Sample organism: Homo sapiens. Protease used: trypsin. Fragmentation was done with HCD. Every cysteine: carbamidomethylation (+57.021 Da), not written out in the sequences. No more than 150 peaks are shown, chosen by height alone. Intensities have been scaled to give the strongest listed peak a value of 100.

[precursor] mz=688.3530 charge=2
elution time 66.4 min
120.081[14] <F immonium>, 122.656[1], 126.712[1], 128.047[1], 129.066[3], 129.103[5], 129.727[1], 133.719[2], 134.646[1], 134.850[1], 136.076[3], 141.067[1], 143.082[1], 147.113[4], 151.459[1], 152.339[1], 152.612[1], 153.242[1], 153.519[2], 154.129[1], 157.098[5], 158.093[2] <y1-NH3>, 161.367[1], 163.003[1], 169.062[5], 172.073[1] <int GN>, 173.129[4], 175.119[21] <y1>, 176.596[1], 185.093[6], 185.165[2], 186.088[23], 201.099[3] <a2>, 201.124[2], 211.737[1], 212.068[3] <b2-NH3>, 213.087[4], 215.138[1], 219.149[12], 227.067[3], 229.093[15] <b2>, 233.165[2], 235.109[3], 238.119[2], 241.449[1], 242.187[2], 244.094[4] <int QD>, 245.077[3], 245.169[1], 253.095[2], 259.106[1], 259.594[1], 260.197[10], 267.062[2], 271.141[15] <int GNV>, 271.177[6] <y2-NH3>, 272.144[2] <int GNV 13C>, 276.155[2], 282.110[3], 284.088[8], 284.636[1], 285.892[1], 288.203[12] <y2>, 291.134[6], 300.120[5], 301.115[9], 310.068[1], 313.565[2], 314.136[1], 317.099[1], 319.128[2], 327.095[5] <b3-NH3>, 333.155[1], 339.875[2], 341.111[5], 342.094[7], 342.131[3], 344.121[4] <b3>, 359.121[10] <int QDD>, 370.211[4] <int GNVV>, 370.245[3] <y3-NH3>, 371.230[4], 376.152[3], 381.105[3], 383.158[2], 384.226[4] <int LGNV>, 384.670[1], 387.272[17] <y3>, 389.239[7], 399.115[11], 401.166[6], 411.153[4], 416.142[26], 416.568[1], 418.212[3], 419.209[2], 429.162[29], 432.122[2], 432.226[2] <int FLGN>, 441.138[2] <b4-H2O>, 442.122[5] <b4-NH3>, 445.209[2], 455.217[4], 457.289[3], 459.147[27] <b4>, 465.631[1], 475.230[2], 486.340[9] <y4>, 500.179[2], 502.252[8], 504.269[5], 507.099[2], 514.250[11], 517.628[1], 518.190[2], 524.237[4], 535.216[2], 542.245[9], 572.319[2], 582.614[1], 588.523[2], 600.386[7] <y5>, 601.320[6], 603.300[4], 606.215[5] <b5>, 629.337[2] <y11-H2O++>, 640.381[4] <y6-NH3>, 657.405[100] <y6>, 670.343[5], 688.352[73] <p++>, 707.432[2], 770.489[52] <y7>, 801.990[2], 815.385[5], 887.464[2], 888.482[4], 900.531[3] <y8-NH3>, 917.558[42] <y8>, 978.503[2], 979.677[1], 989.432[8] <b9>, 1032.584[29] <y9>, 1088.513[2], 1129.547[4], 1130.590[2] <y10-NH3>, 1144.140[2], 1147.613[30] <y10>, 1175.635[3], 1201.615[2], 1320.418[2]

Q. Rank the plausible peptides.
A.
  (carb)-GQDDFLGNVVLR	confident

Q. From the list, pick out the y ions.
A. y1, y2, y3, y4, y5, y6, y7, y8, y9 and y10.

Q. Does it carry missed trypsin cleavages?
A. None.

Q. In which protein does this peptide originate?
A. Protein unc-13 homolog D (UNC13D, Q70J99), residues 238 to 249.

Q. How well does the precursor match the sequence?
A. The calculated m/z is 688.3519, so the error is +1.6 ppm.